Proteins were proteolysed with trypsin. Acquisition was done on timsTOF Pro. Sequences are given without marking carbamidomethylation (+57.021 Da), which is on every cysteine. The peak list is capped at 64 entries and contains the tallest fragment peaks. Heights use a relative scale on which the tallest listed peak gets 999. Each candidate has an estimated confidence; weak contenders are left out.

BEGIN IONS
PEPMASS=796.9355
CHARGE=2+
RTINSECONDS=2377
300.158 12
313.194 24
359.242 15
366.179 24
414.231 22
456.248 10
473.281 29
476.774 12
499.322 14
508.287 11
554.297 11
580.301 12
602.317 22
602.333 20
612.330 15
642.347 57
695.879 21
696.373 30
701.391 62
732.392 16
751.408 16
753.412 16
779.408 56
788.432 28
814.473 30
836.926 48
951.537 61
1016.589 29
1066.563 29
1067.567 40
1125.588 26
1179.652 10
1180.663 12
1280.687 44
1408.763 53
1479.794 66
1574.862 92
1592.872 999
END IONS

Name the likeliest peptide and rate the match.
LAQTLDHLVENALR 90%

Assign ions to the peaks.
{"p": 1592.872, "y13": 1479.794, "y6": 701.391, "y8": 951.537, "b6": 642.347, "b7": 779.408, "y12": 1408.763, "y11": 1280.687, "y7": 814.473, "y12-NH3^2": 696.373, "y9": 1066.563, "y4": 473.281, "p-NH3^2": 788.432, "int(LDH)": 366.179, "b4": 414.231, "y12-H2O^2": 695.879, "y5": 602.333, "a7": 751.408, "y3": 359.242, "y10+i": 1180.663, "y10": 1179.652, "y4-NH3": 456.248}